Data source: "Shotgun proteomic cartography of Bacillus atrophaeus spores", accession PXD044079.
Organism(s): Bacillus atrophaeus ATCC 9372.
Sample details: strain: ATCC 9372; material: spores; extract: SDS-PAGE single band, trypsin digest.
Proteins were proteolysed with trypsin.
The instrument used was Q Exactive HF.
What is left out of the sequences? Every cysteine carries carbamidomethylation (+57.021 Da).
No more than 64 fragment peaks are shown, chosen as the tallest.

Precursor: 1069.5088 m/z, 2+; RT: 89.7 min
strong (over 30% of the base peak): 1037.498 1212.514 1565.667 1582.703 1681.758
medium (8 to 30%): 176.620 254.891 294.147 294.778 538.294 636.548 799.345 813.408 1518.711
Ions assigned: 294.147 (y(2) +M(+15.99)K); 1212.514 (y(10)); 1582.703 (y(13) +QEL); 1681.758 (y(14) +V); 813.408 (b(8)); 1518.711 (y(13)-CH4SO); 1565.667 (y(13)-NH3); 538.294 (b(6)-H2O); 1037.498 (precursor-CH4SO++)
Rank 1: AGINTVQELANKTEEDMM(+15.99)K
Match confidence: likely
Next best: AGINTVQELANKTEEDM(+15.99)MK, unlikely
The fragments leave the site open.
Protein match: DNA-directed RNA polymerase subunit alpha (rpoA, A0ABM5M3N7) | Species: Bacillus atrophaeus